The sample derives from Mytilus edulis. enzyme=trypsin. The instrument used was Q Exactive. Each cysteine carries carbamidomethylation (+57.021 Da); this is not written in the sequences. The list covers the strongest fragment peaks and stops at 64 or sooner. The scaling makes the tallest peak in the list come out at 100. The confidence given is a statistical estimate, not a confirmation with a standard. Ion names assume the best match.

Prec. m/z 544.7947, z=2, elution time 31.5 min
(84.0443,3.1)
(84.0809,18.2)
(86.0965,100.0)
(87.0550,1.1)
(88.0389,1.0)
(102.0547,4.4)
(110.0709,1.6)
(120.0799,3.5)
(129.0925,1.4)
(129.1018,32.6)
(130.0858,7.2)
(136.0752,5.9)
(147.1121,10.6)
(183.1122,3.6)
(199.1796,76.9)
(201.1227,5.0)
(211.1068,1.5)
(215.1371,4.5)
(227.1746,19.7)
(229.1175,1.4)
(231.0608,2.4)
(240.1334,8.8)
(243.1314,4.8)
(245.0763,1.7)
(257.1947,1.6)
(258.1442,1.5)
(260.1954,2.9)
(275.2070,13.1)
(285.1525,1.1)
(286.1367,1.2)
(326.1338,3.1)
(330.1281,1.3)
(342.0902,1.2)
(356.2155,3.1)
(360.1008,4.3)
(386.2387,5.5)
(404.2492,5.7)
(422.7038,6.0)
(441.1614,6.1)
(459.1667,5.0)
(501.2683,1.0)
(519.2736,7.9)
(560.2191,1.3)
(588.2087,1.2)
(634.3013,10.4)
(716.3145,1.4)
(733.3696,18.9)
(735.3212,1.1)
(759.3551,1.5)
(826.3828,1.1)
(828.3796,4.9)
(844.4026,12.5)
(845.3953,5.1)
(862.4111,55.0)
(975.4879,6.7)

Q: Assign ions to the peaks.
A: 147.11 y1 | 275.21 y2 | 404.25 y3 | 519.27 y4 | 634.30 y5 | 733.37 y6 | 862.41 y7 | 975.49 y8 | 227.17 b2 | 356.22 b3 | 129.10 y1-H2O | 130.09 y1-NH3 | 257.19 y2-H2O | 386.24 y3-H2O | 501.27 y4-H2O | 844.40 y7-H2O | 422.70 y7-H2O++ | 199.18 a2 | 201.12 EV-CO internal | 211.11 EV-H2O internal | 215.14 IE-CO internal | 229.12 EV internal | 231.06 DD internal | 240.13 EK-H2O internal | 243.13 IE internal | 245.08 DE internal | 258.14 EK internal | 330.13 VDD internal | 342.09 DDE-H2O internal | 360.10 DDE internal | 459.17 EVDD internal | 84.04 immonium E-H2O | 84.08 immonium K-NH3 | 86.10 immonium L/I | 88.04 immonium D | 102.05 immonium E

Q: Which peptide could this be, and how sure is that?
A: LIEVDDEKK
Confidence in the match: confident

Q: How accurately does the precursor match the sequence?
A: The calculated m/z equals 544.7953; accordingly, the error equals -1.2 ppm.